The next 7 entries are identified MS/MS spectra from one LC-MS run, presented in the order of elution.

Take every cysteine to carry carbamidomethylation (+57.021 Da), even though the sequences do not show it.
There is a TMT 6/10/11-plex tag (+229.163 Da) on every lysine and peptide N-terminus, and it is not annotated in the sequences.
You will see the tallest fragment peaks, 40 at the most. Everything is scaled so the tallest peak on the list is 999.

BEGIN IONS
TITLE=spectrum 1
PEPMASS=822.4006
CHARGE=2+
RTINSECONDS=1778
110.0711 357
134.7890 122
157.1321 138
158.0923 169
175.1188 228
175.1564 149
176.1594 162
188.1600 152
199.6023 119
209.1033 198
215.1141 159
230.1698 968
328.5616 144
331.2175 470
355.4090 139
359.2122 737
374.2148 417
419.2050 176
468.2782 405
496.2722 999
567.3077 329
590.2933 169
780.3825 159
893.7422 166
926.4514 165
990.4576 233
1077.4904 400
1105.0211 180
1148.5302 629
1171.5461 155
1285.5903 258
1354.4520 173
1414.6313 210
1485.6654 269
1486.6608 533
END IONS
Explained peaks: 110.07 Imm-H, 158.09 y1-NH3, 175.12 y1, 209.10 int(HA), 215.11 y2-NH3, 230.17 cleaved tag, 331.22 a1, 359.21 b1, 374.21 y4, 419.21 b7-H2O 2+, 468.28 a2, 496.27 b2, 567.31 b3, 590.29 y6, 780.38 b6-H2O, 926.45 b8, 990.46 y11, 1077.49 y12, 1148.53 y13, 1285.59 y14
Likeliest peptide: EHASGSGAQSEAAGR, probability 99%
Bond coverage: 8 of 14
From protein: Nuclear mitotic apparatus protein 1 (NUMA1, Q14980)
Taxon: Homo sapiens
Neutral mass: 1642.787 Da

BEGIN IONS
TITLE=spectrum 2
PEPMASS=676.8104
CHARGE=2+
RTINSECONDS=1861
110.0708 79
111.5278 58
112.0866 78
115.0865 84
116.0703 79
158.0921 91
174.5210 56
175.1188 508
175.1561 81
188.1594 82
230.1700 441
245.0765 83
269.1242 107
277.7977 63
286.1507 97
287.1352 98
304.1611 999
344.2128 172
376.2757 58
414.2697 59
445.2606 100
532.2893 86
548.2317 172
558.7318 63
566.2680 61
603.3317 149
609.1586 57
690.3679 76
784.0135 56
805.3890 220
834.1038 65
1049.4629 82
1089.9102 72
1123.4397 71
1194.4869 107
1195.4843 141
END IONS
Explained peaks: 112.09 Imm-R-NH3, 158.09 y1-NH3, 175.12 y1, 230.17 cleaved tag, 245.08 int(DE), 286.15 y2-H2O, 287.14 y2-NH3, 304.16 y2, 344.21 b1, 445.26 b2, 532.29 b3, 548.23 y4, 603.33 b4, 690.37 b5, 805.39 b6, 1049.46 b8
Likeliest peptide: NTSASDEDER, probability 99%
Bond coverage: 8 of 9
From protein: Leucine-rich repeat flightless-interacting protein 1 (LRRFIP1, Q32MZ4)
Taxon: Homo sapiens
Neutral mass: 1351.606 Da

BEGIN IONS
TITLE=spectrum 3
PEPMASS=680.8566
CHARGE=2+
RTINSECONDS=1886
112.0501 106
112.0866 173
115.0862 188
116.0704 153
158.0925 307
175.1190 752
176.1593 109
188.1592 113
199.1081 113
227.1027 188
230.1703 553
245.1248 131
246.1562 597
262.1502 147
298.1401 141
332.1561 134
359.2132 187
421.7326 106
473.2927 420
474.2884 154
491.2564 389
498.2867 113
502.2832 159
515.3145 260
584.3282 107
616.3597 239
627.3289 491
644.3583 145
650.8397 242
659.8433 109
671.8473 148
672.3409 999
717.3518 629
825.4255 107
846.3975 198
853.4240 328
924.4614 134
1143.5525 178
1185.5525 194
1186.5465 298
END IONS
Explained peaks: 112.09 Imm-R-NH3, 158.09 y1-NH3, 175.12 y1, 199.11 int(EP-CO), 227.10 int(EP), 230.17 cleaved tag, 245.12 y2-NH3, 262.15 y2, 298.14 int(PEA), 332.16 y3-NH3, 359.21 b1, 491.26 y5, 498.29 b2-NH3, 515.31 b2, 616.36 a3, 627.33 b3-NH3, 644.36 b3, 671.85 parent-H2O 2+, 672.34 parent-NH3 2+, 717.35 y7, 846.40 y8, 853.42 b5-NH3, 924.46 b6-NH3
Likeliest peptide: EREPEAASSR, probability 99%
Bond coverage: 6 of 9
From protein: Ubiquitin carboxyl-terminal hydrolase 39 (USP39, Q53GS9)
Taxon: Homo sapiens
Neutral mass: 1359.699 Da

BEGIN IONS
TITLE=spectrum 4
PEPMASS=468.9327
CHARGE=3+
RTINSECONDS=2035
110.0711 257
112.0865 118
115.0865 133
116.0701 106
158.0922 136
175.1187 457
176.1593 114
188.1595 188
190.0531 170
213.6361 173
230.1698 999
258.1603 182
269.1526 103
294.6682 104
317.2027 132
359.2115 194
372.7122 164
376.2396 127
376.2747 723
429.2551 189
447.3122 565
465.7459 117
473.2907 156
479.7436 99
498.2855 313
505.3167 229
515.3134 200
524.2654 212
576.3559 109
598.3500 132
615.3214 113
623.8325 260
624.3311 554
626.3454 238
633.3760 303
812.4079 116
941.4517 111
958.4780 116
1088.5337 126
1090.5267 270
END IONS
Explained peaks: 112.09 Imm-R-NH3, 230.17 cleaved tag, 258.16 b2 2+, 359.21 b1, 376.27 y1, 447.31 y2, 479.74 b6 2+, 498.29 b2-NH3, 515.31 b2, 576.36 y3, 626.35 b3-NH3, 633.38 y4, 812.41 b5-NH3, 941.45 b6-NH3, 958.48 b6
Likeliest peptide: ERQEGEAK, probability 99%
Bond coverage: 6 of 7
From protein: DNA repair protein RAD50 (RAD50, Q92878)
Taxon: Homo sapiens
Neutral mass: 1403.776 Da

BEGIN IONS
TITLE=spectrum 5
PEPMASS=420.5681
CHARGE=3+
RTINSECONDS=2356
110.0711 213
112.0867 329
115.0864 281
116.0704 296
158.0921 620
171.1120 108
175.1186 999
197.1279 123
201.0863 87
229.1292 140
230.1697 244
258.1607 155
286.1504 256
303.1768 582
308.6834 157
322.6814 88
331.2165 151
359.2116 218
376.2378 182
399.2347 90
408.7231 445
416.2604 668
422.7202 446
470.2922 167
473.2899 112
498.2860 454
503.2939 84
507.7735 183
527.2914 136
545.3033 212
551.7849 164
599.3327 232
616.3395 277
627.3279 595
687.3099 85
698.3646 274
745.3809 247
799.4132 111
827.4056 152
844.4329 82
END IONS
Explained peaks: 112.09 Imm-R-NH3, 158.09 y1-NH3, 171.11 int(LG), 175.12 y1, 201.09 int(EA), 229.13 y2-NH3, 230.17 cleaved tag, 258.16 b2 2+, 286.15 y3-NH3, 303.18 y3, 322.68 b3 2+, 331.22 a1, 359.21 b1, 399.23 y4-NH3, 416.26 y4, 422.72 b5 2+, 498.29 b2-NH3, 507.77 b7 2+, 527.29 y5-H2O, 545.30 y5, 616.34 y6, 627.33 b3-NH3, 698.36 b4-NH3, 745.38 y7, 827.41 b5-NH3, 844.43 b5
Likeliest peptide: EREAELGAR, probability 99%
Bond coverage: 8 of 8
Neutral mass: 1258.682 Da

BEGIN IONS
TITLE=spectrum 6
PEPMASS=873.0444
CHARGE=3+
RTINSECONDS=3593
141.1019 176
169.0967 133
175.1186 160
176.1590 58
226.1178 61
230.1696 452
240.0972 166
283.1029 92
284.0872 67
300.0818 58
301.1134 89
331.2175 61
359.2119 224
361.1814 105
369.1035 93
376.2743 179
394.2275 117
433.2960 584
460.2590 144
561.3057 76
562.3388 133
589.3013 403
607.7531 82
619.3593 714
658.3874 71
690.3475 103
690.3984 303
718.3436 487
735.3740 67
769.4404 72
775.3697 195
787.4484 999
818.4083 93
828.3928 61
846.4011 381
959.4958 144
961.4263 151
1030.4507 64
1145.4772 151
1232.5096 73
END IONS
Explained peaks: 141.10 int(PA-CO), 169.10 int(PA), 226.12 int(PAG), 230.17 cleaved tag, 301.11 int(QGD), 331.22 a1, 359.21 b1, 376.27 y1, 394.23 y6 2+, 433.30 y2, 460.26 b2, 561.31 a3, 562.34 y3, 589.30 b3, 619.36 y4, 690.35 a4, 690.40 y5, 718.34 b4, 769.44 y6-H2O, 787.45 y6, 818.41 a5, 828.39 b5-H2O, 846.40 b5, 959.50 y8, 961.43 b6, 1030.45 b7-H3PO4, 1145.48 b8-H3PO4, 1232.51 b9-H3PO4
Likeliest peptide: ETEEQDS[Phospho]DSAEQGDPAGEGK, probability 95%
Bond coverage: 13 of 19
From protein: Tripartite motif-containing protein 16 (TRIM16, O95361)
Taxon: Homo sapiens
Neutral mass: 2616.111 Da

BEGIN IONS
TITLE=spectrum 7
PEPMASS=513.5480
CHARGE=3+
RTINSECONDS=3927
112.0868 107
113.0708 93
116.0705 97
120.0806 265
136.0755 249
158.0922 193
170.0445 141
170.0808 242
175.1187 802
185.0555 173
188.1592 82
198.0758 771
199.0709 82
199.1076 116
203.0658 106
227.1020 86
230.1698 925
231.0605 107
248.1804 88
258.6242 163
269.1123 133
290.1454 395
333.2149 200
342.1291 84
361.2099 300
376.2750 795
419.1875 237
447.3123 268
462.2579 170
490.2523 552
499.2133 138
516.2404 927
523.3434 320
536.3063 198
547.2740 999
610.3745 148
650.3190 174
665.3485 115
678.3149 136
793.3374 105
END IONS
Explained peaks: 112.09 Imm-R-NH3, 158.09 y1-NH3, 175.12 y1, 199.11 int(PE-CO), 203.07 int(DD-CO), 227.10 int(PE), 230.17 cleaved tag, 231.06 int(DD), 258.62 y4 2+, 290.15 y2, 333.21 a1, 342.13 int(DPE), 361.21 b1, 419.19 y3, 462.26 a2, 490.25 b2, 499.21 y4-NH3, 516.24 y4, 547.27 b3, 650.32 a4, 678.31 b4, 793.34 b5
Likeliest peptide: MEGMDDDPEDR, probability 99%
Bond coverage: 9 of 10
From protein: Tight junction protein 2 (TJP2, Q9UDY2)
Taxon: Homo sapiens
Neutral mass: 1537.622 Da

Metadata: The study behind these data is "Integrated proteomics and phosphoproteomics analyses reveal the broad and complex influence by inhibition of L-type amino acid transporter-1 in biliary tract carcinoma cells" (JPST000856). In terms of species, the sample is from Homo sapiens. Sample details: strain: KKU-213; material: biliary tract cancer cells; extract: whole proteome. Protease: trypsin. Instrument for these spectra: Q Exactive.